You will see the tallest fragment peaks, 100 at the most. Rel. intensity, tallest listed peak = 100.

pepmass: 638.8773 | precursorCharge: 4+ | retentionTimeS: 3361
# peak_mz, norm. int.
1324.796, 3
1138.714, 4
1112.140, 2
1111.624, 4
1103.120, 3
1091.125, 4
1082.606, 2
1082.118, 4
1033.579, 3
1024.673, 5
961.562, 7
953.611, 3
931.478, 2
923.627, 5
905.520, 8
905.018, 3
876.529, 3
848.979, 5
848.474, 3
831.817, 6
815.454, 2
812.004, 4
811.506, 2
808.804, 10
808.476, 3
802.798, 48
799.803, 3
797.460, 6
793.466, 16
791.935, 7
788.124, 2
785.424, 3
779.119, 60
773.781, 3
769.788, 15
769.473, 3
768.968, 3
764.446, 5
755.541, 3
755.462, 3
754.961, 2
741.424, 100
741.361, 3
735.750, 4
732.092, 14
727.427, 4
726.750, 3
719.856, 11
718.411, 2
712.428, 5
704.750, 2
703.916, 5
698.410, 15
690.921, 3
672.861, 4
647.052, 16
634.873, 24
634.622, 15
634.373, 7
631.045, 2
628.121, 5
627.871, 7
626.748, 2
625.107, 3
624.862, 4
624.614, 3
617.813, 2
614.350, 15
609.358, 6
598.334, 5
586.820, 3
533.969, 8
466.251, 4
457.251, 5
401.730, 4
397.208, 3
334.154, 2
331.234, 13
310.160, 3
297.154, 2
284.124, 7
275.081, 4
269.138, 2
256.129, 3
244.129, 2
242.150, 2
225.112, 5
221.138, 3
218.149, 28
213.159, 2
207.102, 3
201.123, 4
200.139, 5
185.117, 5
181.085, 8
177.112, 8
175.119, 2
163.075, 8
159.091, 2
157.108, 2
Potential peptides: {"RSTITSREIQTAVRLLLPGELAK": "99%"}
Mods: none; Elemental formula: C111H198N34O34; Theoretical neutral mass: 2551.4810 Da; Share of listed intensity explained: 61%; Cleavages seen: 12 of 22; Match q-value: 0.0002; Protein: Histone H2B (His2B, P02283); Taxon: Drosophila melanogaster
Peak labels: 200.139 [y2-H2O] | 201.123 [y2-NH3] | 218.149 [y2] | 242.150 [int. IQ] | 284.124 [int. PGE] | 331.234 [y3] | 397.208 [int. LPGE] | 401.730 [b7++] | 466.251 [b8++] | 533.969 [b14+++] | 586.820 [b10++] | 609.358 [b16+++] | 614.350 [y6] | 634.373 [precursor-H2O++++] | 634.622 [precursor-NH3++++] | 634.873 [precursor-NH3++++ 13C] | 647.052 [b17+++] | 672.861 [b12++] | 698.410 [b19+++] | 727.427 [y7] | 741.424 [b20+++] | 754.961 [y14++] | 755.462 [y14++ 13C] | 779.119 [b21+++] | 785.424 [b7-NH3] | 791.935 [b14-NH3++] | 802.798 [b22+++] | 811.506 [y15++] | 812.004 [y15++ 13C] | 848.474 [b15-NH3++] | 848.979 [b15-NH3++ 13C] | 905.018 [b16-NH3++] | 953.611 [y9] | 961.562 [b17-NH3++] | 1103.120 [b20-NH3++] | 1111.624 [b20++]

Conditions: The sample is from Drosophila melanogaster. Sample details: material: ovary; extract: streptavidin-enriched biotinylated peptides. The digestion used trypsin. Instrument used: Orbitrap Eclipse. Fragmentation used: HCD.